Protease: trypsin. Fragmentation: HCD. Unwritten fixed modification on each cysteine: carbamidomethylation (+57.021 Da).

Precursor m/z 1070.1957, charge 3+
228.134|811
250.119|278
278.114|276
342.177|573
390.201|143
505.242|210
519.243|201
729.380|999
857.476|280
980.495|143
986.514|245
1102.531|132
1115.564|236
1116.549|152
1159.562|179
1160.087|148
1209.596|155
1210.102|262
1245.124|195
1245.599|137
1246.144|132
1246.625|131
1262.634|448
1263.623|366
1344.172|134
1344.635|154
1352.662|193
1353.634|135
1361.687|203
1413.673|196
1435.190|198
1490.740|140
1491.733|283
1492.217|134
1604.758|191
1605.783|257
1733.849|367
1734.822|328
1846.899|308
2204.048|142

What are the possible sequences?
NINYNTATLEDIIENEVFEEKPIENEK
P(correct): 0.99

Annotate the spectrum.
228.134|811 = b2
250.119|278 = internal NY-CO
278.114|276 = internal NY
342.177|573 = b3
390.201|143 = y3
505.242|210 = b4
519.243|201 = y4
729.380|999 = y6
857.476|280 = y7
980.495|143 = y16^2
986.514|245 = y8
1102.531|132 = y18^2
1115.564|236 = y9
1116.549|152 = b10-H2O
1159.562|179 = ?
1160.087|148 = ?
1209.596|155 = y20^2
1210.102|262 = y20^2 iso1
1245.124|195 = y21^2
1245.599|137 = y10-NH3
1246.144|132 = ?
1246.625|131 = ?
1262.634|448 = y10
1263.623|366 = ?
1344.172|134 = y23-NH3^2
1344.635|154 = b12-H2O
1352.662|193 = y23^2
1353.634|135 = ?
1361.687|203 = y11
1413.673|196 = ?
1435.190|198 = ?
1490.740|140 = y12
1491.733|283 = ?
1492.217|134 = ?
1604.758|191 = b14
1605.783|257 = ?
1733.849|367 = y14
1734.822|328 = ?
1846.899|308 = y15
2204.048|142 = y18

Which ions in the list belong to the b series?
b2, b3, b4 and b14.

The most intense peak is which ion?
The identity of the m/z 729.380 peak is y6: the last 6 residues (PIENEK), charge 1+.

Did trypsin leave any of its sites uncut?
Missed sites: 0.